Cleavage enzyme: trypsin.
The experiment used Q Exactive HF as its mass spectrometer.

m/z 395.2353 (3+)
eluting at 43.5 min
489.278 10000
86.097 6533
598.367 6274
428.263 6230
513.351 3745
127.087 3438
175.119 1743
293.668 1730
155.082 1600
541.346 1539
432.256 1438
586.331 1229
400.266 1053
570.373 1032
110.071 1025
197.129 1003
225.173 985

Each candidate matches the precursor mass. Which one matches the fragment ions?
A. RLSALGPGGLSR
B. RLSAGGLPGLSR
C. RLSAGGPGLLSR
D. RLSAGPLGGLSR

It's A: RLSALGPGGLSR. Looking at matched b and y ions, we get 8 for A, 3 for B, 2 for C and 4 for D.

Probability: 99%
Peak assignments:
Imm-L/I 86.097
b2-NH3 2+ 127.087
int GP 155.082
y1 175.119
y6 2+ 293.668
a4 400.266
b4 428.263
y4 432.256
y5 489.278
a5 513.351
b5 541.346
a6 570.373
y6 586.331
b6 598.367